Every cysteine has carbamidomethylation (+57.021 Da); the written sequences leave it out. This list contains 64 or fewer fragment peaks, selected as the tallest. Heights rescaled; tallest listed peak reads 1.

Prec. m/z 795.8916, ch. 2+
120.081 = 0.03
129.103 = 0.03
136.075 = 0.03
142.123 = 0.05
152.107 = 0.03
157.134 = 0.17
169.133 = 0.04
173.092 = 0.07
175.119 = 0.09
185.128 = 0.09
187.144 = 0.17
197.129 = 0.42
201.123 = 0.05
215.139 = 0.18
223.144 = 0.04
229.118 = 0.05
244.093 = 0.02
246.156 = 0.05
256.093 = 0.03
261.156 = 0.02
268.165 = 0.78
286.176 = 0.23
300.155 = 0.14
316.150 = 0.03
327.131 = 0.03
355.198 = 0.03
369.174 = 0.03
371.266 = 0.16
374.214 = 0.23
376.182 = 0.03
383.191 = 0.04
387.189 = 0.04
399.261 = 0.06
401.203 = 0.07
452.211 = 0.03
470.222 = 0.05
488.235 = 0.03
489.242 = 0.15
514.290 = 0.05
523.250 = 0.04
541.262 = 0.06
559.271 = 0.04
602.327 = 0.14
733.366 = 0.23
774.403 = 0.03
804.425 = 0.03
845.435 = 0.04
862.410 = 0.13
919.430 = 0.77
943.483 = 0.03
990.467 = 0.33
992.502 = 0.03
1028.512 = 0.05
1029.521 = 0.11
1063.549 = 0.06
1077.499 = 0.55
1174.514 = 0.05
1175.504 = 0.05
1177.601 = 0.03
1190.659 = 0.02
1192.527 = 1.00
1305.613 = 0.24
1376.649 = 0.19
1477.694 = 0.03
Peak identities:
175.119 y1 +R
246.156 y2 +A
374.214 y3 +Q
489.242 y4 +D
602.327 y5 +L
733.366 y6 +M
862.410 y7 +E
919.430 y8 +G
990.467 y9 +A
1077.499 y10 +S
1192.527 y11 +D
1305.613 y12 +I
1376.649 y13 +A
1477.694 y14 +T
215.139 b2 +LT
286.176 b3 +A
399.261 b4 +I
514.290 b5 +D
1174.514 y11-H2O
1175.504 y11-NH3
197.129 b2-H2O
268.165 b3-H2O
187.144 a2
371.266 a4
157.134 int(AI-CO)
173.092 int(TA)
185.128 int(AI)
201.123 int(ID-CO)
229.118 int(ID)
244.093 int(DQ)
300.155 int(AID)
316.150 int(IDS)
387.189 int(AIDS)
401.203 int(TAID)
Assignment: LTAIDSAGEMLDQAR - 99%
Modified residues: none | Elemental formula: C65H111N19O25S | Mass error: -2.1 ppm | Neutral mass: 1589.769 Da

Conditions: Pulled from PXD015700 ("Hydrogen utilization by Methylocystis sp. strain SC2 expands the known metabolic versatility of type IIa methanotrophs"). Species of origin: Methylocystis hydrogenophila. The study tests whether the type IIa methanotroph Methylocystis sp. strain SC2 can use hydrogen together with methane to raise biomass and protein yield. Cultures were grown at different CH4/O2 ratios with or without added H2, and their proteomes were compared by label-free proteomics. Recorded for this sample: strain: SC2; material: cells. Protease for the digest: trypsin. The data come from Q Exactive.